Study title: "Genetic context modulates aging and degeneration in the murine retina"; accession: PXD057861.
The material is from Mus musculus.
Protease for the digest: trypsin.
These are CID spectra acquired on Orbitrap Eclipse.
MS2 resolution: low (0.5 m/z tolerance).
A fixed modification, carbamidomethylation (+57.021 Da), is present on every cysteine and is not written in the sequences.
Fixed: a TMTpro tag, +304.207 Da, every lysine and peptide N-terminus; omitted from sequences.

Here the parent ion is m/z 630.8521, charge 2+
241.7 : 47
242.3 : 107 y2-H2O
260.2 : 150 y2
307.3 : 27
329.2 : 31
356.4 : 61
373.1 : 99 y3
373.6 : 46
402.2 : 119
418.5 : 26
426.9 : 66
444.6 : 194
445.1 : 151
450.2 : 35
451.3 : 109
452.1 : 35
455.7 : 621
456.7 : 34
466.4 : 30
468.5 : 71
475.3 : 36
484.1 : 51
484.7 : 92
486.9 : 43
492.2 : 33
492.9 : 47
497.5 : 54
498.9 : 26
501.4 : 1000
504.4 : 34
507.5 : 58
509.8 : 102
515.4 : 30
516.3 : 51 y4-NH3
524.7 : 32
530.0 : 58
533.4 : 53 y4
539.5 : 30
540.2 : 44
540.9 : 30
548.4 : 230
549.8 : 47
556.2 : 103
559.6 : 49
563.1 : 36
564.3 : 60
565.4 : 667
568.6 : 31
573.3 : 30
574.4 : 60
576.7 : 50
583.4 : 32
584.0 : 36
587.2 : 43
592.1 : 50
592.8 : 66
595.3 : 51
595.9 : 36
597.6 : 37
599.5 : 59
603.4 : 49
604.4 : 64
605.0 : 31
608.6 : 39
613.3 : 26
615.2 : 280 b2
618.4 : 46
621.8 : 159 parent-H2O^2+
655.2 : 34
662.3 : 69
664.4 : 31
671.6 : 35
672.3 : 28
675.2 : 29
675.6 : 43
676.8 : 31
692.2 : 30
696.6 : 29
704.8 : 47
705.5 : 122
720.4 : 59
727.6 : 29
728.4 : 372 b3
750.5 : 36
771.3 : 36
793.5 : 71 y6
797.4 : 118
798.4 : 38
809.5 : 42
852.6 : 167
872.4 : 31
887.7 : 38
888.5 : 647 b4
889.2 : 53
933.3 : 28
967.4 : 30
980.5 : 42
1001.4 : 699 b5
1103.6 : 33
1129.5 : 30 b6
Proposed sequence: YFLCLQL
Conf.: near certain, 99%
Modified residues: only the fixed ones; Elemental formula: C54[13C]7H94N10[15N]2O14S; Theoretical neutral mass: 1259.6909 Da; Share of listed intensity explained: 28%; Bonds covered: 6 of 6; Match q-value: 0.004; Taxon: Mus musculus; Measured neutral mass: 1259.690 Da; Peptide ends: one end was not made by the enzyme; Order not shown by the fragments: none